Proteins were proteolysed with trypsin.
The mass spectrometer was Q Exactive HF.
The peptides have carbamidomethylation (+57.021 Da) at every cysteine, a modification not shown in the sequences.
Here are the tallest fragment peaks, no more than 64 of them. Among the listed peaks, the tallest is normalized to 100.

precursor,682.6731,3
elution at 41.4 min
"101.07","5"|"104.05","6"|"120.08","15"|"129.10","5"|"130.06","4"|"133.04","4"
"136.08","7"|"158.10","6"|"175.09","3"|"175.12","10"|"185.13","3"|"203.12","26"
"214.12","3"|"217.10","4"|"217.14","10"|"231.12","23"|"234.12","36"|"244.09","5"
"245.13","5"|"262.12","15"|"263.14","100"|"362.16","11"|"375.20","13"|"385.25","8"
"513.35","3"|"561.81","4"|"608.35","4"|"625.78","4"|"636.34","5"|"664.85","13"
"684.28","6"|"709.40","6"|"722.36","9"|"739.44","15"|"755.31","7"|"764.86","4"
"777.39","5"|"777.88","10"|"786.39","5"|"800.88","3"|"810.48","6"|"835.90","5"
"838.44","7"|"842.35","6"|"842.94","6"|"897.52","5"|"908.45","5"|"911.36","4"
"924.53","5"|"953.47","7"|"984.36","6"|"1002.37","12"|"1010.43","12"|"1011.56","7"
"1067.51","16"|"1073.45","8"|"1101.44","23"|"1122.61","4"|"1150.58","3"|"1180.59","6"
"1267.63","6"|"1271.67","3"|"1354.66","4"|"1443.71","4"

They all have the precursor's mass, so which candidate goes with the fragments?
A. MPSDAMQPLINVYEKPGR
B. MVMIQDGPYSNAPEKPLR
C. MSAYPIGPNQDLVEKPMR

B, i.e. MVMIQDGPYSNAPEKPLR. In terms of matched b and y ions, the counts are 2 for A, 17 for B and 1 for C.

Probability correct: 99%
Fragment annotation:
  101.07 imm(Q)
  104.05 imm(M)
  136.08 imm(Y)
  175.12 y1
  203.12 a2
  231.12 b2
  362.16 b3
  385.25 y3
  513.35 y4
  636.34 y11^2+
  664.85 y12^2+
  722.36 y13^2+
  739.44 y6
  777.39 y14-H2O^2+
  777.88 y14-NH3^2+
  786.39 y14^2+
  810.48 y7
  842.94 y15^2+
  908.45 y16^2+
  924.53 y8
  1011.56 y9
  1271.67 y11
  1443.71 y13